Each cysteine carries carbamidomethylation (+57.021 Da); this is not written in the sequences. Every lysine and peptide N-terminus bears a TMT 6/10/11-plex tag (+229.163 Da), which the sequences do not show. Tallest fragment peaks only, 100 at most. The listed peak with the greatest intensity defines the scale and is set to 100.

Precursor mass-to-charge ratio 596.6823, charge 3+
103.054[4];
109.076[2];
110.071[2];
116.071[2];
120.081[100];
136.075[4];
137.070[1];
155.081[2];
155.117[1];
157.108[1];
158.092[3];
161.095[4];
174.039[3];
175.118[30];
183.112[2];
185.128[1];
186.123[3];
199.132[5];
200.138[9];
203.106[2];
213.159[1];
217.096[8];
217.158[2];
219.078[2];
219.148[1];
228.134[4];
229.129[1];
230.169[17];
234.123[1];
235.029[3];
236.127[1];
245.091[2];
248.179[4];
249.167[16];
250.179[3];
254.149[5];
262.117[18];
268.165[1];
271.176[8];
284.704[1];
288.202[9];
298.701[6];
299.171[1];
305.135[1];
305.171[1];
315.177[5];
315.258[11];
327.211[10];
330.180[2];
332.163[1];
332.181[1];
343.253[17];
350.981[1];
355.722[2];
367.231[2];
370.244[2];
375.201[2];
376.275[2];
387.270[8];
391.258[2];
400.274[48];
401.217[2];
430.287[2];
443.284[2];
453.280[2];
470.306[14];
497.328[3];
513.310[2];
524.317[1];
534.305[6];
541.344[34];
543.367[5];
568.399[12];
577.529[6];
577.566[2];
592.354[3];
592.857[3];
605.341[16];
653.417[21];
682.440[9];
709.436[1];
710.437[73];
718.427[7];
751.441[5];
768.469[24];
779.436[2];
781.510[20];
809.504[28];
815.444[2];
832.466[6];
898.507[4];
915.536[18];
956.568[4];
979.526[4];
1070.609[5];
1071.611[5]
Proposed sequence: LGPVGGVFNLAM(ox)VLR
ID confidence: firm, 99%
Lower-ranked matches: none in contention
Chemical formula: C79[13C]4H139N20[15N]O20S
Calculated monoisotopic mass: 1787.0331 Da
Share of listed intensity explained: 78%
Bonds covered: 13 of 14
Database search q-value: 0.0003
Protein: Fatty acid synthase (Fasn, P19096)
Residues: 1955-1969
Observed mass: 1787.025 Da
Residues the ladder does not order: V4-G5
Explained peaks: imm F = 120.08, int. GP = 155.08, y_1-H2O = 157.11, y_1-NH3 = 158.09, y_1 = 175.12, int. LA = 185.13, int. NL-CO = 200.14, int. VL = 213.16, int. AM(ox) = 219.08, int. NL = 228.13, tag ion = 230.17, int. FN-CO = 234.12, int. GPV = 254.15, int. FN = 262.12, y_2-NH3 = 271.18, y_2 = 288.20, int. NLA = 299.17, a_1 = 315.26, int. LAM(ox) = 332.16, b_1 = 343.25, y_3-NH3 = 370.24, int. FNL = 375.20, y_3 = 387.27, b_2 = 400.27, y_4-CH4SO = 470.31, b_3 = 497.33, y_4 = 534.31, y_5-CH4SO = 541.34, y_5 = 605.34, b_5 = 653.42, a_6 = 682.44, b_6 = 710.44, y_6 = 718.43, y_7-CH4SO = 768.47, a_7 = 781.51, b_7 = 809.50, y_7-NH3 = 815.44, y_7 = 832.47, y_8-CH4SO = 915.54, b_8 = 956.57, y_8 = 979.53, b_9 = 1070.61, b_9 13C = 1071.61

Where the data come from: Sampled organism(s): Mus musculus. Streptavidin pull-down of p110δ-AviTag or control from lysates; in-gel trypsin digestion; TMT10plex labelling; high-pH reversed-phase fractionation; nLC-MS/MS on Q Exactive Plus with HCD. The sample: material: CD4+ T cell blasts; extract: streptavidin affinity purification; mixed: p110δ-AviTag vs control pull-down, unstimulated vs TCR-stimulated. Digestion enzyme: trypsin. Fragmentation by HCD; spectra measured on Q Exactive Plus.